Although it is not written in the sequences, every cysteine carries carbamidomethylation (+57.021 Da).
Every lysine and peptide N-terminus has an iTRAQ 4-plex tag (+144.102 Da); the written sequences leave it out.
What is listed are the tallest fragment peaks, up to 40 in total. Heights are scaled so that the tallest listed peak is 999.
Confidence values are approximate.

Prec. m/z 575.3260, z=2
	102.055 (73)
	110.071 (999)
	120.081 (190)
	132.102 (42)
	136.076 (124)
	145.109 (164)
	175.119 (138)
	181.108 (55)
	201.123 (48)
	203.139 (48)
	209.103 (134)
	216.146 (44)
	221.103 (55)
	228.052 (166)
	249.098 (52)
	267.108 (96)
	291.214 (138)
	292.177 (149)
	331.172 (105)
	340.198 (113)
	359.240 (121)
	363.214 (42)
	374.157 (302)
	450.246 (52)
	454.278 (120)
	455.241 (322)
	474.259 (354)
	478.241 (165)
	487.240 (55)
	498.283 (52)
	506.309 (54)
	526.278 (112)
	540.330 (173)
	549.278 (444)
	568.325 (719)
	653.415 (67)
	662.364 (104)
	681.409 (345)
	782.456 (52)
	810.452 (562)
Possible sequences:
1. FYLLEHAI (0.99)
Mods: only the fixed ones; Chemical formula: C54[13C]3H84N11[15N]O13; Mass error: +2.0 ppm; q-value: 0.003; Precursor neutral mass: 1148.637 Da; Termini: one end was not made by the enzyme
Annotation: imm. H = 110.071; b3+ = 568.325; b5+ = 810.452; b6++ = 474.259; b4+ = 681.409; b2+ = 455.241; imm. F = 120.081; a3+ = 540.330; tag ion = 145.109; b1+ = 292.177; internal HA = 209.103; imm. Y = 136.076; y3+ = 340.198; internal EH = 267.108; imm. E = 102.055; a4+ = 653.415; internal HA-CO = 181.108; a5+ = 782.456; internal EH-H2O = 249.098; y2+ = 203.139; y1+ = 132.102

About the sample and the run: Sample from Mus musculus. Experimental condition: material: sperm; itraq mix: Cmtm4 knockout and wild type. Digestion enzyme: trypsin. Instrument: Q Exactive.